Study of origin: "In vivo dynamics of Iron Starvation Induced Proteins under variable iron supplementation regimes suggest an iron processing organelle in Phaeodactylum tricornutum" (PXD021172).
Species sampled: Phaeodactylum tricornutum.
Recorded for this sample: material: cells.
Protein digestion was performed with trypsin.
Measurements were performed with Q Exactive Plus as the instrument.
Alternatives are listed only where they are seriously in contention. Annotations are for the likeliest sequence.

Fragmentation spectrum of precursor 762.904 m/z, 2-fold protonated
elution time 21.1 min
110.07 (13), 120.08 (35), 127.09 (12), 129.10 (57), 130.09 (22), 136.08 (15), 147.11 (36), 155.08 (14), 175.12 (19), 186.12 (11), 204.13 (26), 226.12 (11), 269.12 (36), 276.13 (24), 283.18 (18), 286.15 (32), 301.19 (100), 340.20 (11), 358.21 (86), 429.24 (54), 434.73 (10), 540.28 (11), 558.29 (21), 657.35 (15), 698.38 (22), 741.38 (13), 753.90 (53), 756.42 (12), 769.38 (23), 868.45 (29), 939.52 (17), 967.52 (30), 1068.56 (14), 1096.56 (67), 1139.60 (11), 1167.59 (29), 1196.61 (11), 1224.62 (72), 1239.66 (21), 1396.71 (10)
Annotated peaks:
mz,ion
127.09,int GP-CO
129.10,y1-H2O+
130.09,y1-NH3+
147.11,y1+
155.08,int GP
186.12,y2-H2O+
204.13,y2+
226.12,int AGP
269.12,b2-NH3+
283.18,y3-H2O+
286.15,b2+
301.19,y3+
340.20,y4-H2O+
358.21,y4+
429.24,y5+
434.73,b8++
540.28,y6-H2O+
558.29,y6+
657.35,y7+
698.38,y14++
741.38,a7+
753.90,prec-H2O++
756.42,y8+
769.38,b7+
868.45,b8+
939.52,a9+
967.52,b9+
1068.56,a10+
1096.56,b10+
1139.60,a11+
1167.59,b11+
1224.62,b12+
1239.66,y13+
Best candidate: ERPTEGVVVEAGPGK [0.99]
Modifications: none | Chemical formula: C65H109N19O23 | Calculated monoisotopic mass: 1523.7944 Da | Backbone bonds with an ion: 10 of 14 | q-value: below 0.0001 | Source protein: 20 kDa chaperonin, chloroplastic (PTTT1_LOCUS34594, A0A8J9SBI9) | Protein positions: 31-45